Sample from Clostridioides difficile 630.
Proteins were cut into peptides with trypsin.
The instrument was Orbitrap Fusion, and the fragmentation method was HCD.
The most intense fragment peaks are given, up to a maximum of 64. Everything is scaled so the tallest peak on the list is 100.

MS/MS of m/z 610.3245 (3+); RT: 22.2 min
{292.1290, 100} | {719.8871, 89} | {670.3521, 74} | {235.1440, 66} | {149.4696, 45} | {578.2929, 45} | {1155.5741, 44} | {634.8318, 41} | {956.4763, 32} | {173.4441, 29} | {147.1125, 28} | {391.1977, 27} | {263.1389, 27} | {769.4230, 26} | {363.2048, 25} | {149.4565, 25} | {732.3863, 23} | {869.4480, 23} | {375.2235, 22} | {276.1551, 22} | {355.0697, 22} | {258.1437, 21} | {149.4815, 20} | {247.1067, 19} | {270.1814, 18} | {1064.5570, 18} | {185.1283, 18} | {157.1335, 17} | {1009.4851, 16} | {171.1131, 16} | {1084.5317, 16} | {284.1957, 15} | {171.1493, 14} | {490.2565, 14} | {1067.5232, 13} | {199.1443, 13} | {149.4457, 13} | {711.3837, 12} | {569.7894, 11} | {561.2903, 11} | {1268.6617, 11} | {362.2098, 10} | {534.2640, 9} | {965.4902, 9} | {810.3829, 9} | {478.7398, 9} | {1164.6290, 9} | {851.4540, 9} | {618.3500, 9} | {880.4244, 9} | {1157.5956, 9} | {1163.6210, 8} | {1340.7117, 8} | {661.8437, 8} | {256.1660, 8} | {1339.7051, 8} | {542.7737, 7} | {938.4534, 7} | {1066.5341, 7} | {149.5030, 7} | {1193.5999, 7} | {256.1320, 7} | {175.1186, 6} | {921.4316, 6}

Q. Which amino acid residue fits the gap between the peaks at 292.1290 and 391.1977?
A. Between the peaks lies a gap of 99.0687, matching valine (V), for which the residue mass is 99.0684.

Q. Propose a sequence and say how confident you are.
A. GAYVVAIAQSHNKDVEK
Reliability: 0.99
Runners-up: none

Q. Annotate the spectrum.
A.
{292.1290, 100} b3 | {719.8871, 89} y13++ | {670.3521, 74} b13++ | {235.1440, 66} internal YV-CO | {149.4696, 45} unknown | {578.2929, 45} y10++ | {1155.5741, 44} y10 | {634.8318, 41} y11++ | {956.4763, 32} y8 | {173.4441, 29} unknown | {147.1125, 28} y1 | {391.1977, 27} b4 | {263.1389, 27} internal YV | {769.4230, 26} y14++ | {363.2048, 25} a4 | {149.4565, 25} unknown | {732.3863, 23} y6 | {869.4480, 23} y7 | {375.2235, 22} y3 | {276.1551, 22} y2 | {355.0697, 22} unknown | {258.1437, 21} y2-H2O | {149.4815, 20} unknown | {247.1067, 19} unknown | {270.1814, 18} internal VVA | {1064.5570, 18} unknown | {185.1283, 18} internal AI | {157.1335, 17} internal AI-CO | {1009.4851, 16} unknown | {171.1131, 16} internal VA | {1084.5317, 16} y9 | {284.1957, 15} internal VAI | {171.1493, 14} internal VV-CO | {490.2565, 14} unknown | {1067.5232, 13} y9-NH3 | {199.1443, 13} internal VV | {149.4457, 13} unknown | {711.3837, 12} y13-NH3++ | {569.7894, 11} unknown | {561.2903, 11} unknown | {1268.6617, 11} y11 | {362.2098, 10} internal YVV | {534.2640, 9} y9-NH3++ | {965.4902, 9} unknown | {810.3829, 9} unknown | {478.7398, 9} y8++ | {1164.6290, 9} unknown | {851.4540, 9} unknown | {618.3500, 9} y5 | {880.4244, 9} unknown | {1157.5956, 9} unknown | {1163.6210, 8} unknown | {1340.7117, 8} b13 isotope | {661.8437, 8} b13-NH3++ | {256.1660, 8} internal AIA | {1339.7051, 8} b13 | {542.7737, 7} y9++ | {938.4534, 7} y8-H2O | {1066.5341, 7} y9-H2O | {149.5030, 7} unknown | {1193.5999, 7} b12-H2O | {256.1320, 7} unknown | {175.1186, 6} unknown | {921.4316, 6} unknown

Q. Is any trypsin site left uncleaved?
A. The enzyme failed to cut after K13, giving a count of 1.